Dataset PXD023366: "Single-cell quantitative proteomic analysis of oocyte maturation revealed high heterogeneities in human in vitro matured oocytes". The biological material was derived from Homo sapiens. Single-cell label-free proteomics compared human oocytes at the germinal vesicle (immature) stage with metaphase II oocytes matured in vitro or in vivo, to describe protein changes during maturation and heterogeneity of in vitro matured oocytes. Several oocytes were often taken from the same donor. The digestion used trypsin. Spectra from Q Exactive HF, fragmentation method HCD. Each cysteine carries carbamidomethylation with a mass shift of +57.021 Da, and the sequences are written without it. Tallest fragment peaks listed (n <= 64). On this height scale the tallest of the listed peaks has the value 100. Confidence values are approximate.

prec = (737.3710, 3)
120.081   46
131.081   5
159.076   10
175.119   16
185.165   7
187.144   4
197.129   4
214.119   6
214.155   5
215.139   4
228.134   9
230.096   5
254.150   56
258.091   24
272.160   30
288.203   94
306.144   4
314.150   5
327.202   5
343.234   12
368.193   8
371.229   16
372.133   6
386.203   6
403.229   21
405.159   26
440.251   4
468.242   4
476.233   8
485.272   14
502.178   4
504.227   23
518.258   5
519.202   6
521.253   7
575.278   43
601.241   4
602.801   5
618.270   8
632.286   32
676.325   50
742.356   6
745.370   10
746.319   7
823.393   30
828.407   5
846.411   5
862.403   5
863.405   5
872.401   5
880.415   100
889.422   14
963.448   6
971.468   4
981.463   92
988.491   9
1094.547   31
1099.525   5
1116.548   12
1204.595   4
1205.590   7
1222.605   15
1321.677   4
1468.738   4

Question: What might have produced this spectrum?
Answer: ASLVNPCFVQITGFTGDDLR (almost certain)

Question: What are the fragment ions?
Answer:
m/z 175.119: y1
m/z 288.203: y2
m/z 403.229: y3
m/z 518.258: y4
m/z 575.278: y5
m/z 676.325: y6
m/z 823.393: y7
m/z 880.415: y8
m/z 981.463: y9
m/z 1094.547: y10
m/z 1222.605: y11
m/z 1321.677: y12
m/z 1468.738: y13
m/z 159.076: b2
m/z 272.160: b3
m/z 371.229: b4
m/z 485.272: b5
m/z 742.356: b7
m/z 889.422: b8
m/z 988.491: b9
m/z 1116.548: b10
m/z 386.203: y3-NH3
m/z 862.403: y8-H2O
m/z 963.448: y9-H2O
m/z 1204.595: y11-H2O
m/z 1205.590: y11-NH3
m/z 602.801: y11-H2O²⁺
m/z 254.150: b3-H2O
m/z 468.242: b5-NH3
m/z 872.401: b8-NH3
m/z 971.468: b9-NH3
m/z 1099.525: b10-NH3
m/z 131.081: a2
m/z 343.234: a4
m/z 187.144: internal IT-CO
m/z 197.129: internal IT-H2O
m/z 214.119: internal VN
m/z 215.139: internal IT
m/z 228.134: internal VQ
m/z 230.096: internal PC-CO
m/z 258.091: internal PC
m/z 306.144: internal TGF
m/z 327.202: internal LVN
m/z 372.133: internal NPC
m/z 405.159: internal PCF
m/z 504.227: internal PCFV
m/z 519.202: internal NPCF
m/z 632.286: internal PCFVQ
m/z 745.370: internal PCFVQI
m/z 120.081: imm. F
m/z 863.405: y8-H2O+i

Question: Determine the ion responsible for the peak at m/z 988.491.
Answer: m/z 988.491 is assigned as b9, that is, the first 9 residues (ASLVNPCFV), charge 1+.